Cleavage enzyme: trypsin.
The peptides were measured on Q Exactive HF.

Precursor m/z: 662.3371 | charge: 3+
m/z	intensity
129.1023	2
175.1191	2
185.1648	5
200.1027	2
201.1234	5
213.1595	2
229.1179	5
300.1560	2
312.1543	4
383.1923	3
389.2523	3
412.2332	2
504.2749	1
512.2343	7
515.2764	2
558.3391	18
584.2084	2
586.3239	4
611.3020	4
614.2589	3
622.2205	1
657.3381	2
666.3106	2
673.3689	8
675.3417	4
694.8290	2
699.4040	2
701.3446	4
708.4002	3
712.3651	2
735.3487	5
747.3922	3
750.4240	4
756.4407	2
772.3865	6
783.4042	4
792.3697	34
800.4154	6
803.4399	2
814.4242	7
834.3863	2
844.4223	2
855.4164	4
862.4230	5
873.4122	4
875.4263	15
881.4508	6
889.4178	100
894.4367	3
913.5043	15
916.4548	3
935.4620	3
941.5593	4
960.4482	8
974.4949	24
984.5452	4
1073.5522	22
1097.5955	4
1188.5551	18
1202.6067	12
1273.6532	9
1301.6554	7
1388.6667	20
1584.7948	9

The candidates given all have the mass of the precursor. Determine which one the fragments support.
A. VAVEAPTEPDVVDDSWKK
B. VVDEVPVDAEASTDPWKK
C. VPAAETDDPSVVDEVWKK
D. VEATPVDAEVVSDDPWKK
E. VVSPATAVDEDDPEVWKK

It is D, VEATPVDAEVVSDDPWKK. Counting the matched b and y ions gives 0 for A, 2 for B, 1 for C, 12 for D and 0 for E.

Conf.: 90%
Labelled peaks: 558.3391 (y4), 673.3689 (y5), 875.4263 (y7), 974.4949 (y8), 1073.5522 (y9), 1202.6067 (y10), 1273.6532 (y11), 1388.6667 (y12), 694.8290 (y12^2+), 1584.7948 (y14), 229.1179 (b2), 300.1560 (b3), 129.1023 (y1-H2O), 383.1923 (b4-H2O), 201.1234 (a2), 312.1543 (PVD internal), 412.2332 (PWK internal), 512.2343 (PVDAE internal), 611.3020 (PVDAEV internal)